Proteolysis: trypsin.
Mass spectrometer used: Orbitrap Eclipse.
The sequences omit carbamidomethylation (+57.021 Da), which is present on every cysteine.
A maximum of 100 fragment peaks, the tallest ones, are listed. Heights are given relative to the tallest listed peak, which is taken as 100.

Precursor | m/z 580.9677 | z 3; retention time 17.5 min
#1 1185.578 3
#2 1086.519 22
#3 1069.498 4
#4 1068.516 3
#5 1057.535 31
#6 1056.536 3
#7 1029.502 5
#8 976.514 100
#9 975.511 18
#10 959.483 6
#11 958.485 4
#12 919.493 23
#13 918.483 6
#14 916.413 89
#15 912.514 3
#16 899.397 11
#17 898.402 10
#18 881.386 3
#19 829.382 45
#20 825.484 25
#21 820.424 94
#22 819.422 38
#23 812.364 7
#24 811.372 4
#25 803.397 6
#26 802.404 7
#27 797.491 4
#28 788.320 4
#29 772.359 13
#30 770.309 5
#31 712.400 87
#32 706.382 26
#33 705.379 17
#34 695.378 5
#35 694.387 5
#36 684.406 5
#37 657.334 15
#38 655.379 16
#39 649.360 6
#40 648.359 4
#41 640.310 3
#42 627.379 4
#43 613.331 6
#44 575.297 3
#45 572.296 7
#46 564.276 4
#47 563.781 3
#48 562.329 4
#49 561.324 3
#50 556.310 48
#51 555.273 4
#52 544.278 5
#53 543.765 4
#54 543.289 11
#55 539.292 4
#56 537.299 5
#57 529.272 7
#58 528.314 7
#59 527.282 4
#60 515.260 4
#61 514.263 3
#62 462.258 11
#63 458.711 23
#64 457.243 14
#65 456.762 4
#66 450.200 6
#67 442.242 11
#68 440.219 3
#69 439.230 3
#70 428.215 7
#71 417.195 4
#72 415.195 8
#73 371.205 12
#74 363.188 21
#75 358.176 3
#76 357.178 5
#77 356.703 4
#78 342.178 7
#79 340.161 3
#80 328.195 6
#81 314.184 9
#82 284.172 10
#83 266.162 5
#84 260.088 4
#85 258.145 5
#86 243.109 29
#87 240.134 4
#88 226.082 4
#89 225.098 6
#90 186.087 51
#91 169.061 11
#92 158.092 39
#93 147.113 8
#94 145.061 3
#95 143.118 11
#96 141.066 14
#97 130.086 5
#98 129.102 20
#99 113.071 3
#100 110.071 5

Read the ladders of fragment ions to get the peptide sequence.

Precursor m/z 580.9677 at 3+ works out to 1739.881 Da neutral mass.

y series, read from the C-terminus, beginning at water plus a proton (19.018):
y1 147.113: +128.095 = K
y2 284.172: +137.059 = H
y3 371.205: +87.033 = S
y4 442.242: +71.037 = A
y5 543.289: +101.047 = T
y6 657.334: +114.045 = N
y7 772.359: +115.025 = D
y8 829.382: +57.023 = G
y9 916.413: +87.031 = S
y10 1029.502: +113.089 = L/I
y11 1086.519: +57.017 = G
y12 1185.578: +99.059 = V
Remaining mass between the last y ion and MH+: 555.31 = a gap (residues unknown)

b ladder, read from the N-terminal end, beginning with a proton (1.007):
b 328.195: +327.188 = a gap (residues unknown)
b 457.243: +129.048 = E
b 556.310: +99.067 = V
b 655.379: +99.069 = V
b 712.400: +57.021 = G
b 825.484: +113.084 = L/I
b 912.514: +87.030 = S

The steps fix {327.188}EVVGLSGDNTASHK, where a mass stands for residues that they leave open. Each L may be isoleucine.

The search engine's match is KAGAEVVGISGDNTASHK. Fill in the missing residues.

327.188 = KAGA (calculated 327.191)
The peptide's calculated mass is 1739.880 Da.

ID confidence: 99%
Explained peaks:
110.071 immonium H
129.102 y1-H2O
130.086 y1-NH3
145.061 int. SG
147.113 y1
225.098 int. SH
240.134 b3-NH3
258.145 int. GIS
260.088 int. SGD
266.162 y2-H2O
284.172 y2
328.195 b4
356.703 b8 2+
357.178 int. GAEV
371.205 y3
415.195 y8 2+
439.230 b5-H2O
440.219 b5-NH3
442.242 y4
450.200 y9-NH3 2+
456.762 b10 2+
457.243 b5
458.711 y9 2+
528.314 a6
543.289 y5
543.765 y11 2+
556.310 b6
575.297 p-NH3 3+
640.310 y6-NH3
655.379 b7
657.334 y6
684.406 a8
694.387 b8-H2O
695.378 b8-NH3
712.400 b8
772.359 y7
797.491 a9
811.372 y8-H2O
825.484 b9
829.382 y8
898.402 y9-H2O
899.397 y9-H2O isotope
912.514 b10
916.413 y9
1029.502 y10
1068.516 y11-H2O
1069.498 y11-NH3
1086.519 y11
1185.578 y12
Probable co-eluting peptide: NAGVNGSVVSEK/2 at m/z 580.80, with b2 186.087, b3 243.109, b4 342.178, y3 363.188, y4 462.258, y5 561.324, y6 648.359, y7 705.379, y8 819.422, y10 975.511